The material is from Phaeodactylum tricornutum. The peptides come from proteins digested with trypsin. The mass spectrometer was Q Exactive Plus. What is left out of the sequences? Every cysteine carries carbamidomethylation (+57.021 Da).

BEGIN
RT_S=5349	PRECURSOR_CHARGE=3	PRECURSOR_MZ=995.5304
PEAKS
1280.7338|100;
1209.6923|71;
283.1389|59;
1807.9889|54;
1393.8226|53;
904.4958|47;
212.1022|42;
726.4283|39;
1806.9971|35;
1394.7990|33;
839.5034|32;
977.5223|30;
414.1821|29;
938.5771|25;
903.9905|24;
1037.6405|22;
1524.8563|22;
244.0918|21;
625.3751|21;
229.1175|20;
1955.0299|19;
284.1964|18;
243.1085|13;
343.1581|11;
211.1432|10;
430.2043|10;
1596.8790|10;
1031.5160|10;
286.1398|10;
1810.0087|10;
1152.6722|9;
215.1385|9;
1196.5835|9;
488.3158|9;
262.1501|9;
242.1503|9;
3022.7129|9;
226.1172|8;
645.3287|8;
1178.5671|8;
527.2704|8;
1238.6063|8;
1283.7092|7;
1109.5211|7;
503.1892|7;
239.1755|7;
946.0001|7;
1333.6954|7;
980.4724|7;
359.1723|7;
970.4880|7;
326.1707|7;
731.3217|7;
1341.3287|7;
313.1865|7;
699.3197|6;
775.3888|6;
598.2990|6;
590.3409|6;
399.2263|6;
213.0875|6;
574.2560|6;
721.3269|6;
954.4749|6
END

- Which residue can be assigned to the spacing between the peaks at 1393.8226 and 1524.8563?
  Gap of 131.0337 observed, consistent with residue mass 131.0405 for methionine (M).

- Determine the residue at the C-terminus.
  Arginine, R.

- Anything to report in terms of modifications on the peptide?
  Modifications to report: none.

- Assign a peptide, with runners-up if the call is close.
  IAVENYGNAVFPNAMIAGDVVITHLLSR - 99%

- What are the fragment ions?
  262.15,y2
488.32,y4
625.38,y5
313.19,y5^2
726.43,y6
839.50,y7
938.58,y8
1037.64,y9
1152.67,y10
1209.69,y11
1280.73,y12
1393.82,y13
1524.86,y14
1807.00,y17
903.99,y17^2
977.52,y18^2
284.20,b3
1031.52,b10
1178.57,b11
212.10,internal-PN
215.14,internal-IT
229.12,internal-VE
242.15,internal-IAG
243.11,internal-GNA
244.09,internal-EN
283.14,internal-PNA
343.16,internal-VEN
359.17,internal-FPN
414.18,internal-PNAM
430.20,internal-FPNA
598.30,internal-PNAMIA
904.50,y17^2 iso1
1807.99,y17 iso1

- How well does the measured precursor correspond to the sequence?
  +3.5 ppm, based on a calculated m/z of 995.5269.

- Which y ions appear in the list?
  y2, y4, y5, y6, y7, y8, y9, y10, y11, y12, y13, y14, y17 and y18.

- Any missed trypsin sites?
  Count: 0.

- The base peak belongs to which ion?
  The peak at m/z 1280.7338 belongs to y12, i.e. the last 12 residues (AGDVVITHLLSR), charge 1+.